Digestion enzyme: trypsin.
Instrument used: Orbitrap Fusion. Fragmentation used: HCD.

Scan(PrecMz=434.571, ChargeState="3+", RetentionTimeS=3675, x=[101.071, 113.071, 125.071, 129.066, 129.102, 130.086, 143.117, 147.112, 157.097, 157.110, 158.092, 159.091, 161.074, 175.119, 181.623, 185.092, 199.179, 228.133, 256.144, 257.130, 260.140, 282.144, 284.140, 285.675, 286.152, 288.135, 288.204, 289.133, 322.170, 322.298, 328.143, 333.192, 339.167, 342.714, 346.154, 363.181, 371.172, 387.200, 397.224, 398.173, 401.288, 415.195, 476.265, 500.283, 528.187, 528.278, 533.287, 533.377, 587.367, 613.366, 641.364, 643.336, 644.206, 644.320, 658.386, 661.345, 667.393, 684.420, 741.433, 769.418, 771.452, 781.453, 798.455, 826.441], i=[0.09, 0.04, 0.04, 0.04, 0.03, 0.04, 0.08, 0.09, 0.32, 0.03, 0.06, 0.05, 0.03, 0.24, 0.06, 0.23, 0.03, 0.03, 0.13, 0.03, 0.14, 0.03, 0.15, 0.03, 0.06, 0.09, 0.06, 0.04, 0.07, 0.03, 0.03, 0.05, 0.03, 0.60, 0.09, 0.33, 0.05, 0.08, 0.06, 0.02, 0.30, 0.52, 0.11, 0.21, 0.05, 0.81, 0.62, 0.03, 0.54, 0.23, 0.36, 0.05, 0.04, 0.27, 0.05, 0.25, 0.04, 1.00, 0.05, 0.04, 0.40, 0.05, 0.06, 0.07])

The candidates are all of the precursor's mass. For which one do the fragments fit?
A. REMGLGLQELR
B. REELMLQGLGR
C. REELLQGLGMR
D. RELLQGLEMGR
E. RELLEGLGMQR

Selected: C, REELLQGLGMR.

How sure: secure, 99%
Identified fragments: 101.071 Imm-Q | 157.110 y1-H2O | 158.092 y1-NH3 | 175.119 y1 | 228.133 internal GLG | 286.152 b2 | 289.133 y2-NH3 | 346.154 y3-NH3 | 363.181 y3 | 387.200 a3 | 415.195 b3 | 476.265 y4 | 500.283 a4 | 528.278 b4 | 533.287 y5 | 613.366 a5 | 641.364 b5 | 644.320 y6-NH3 | 661.345 y6 | 769.418 b6 | 826.441 b7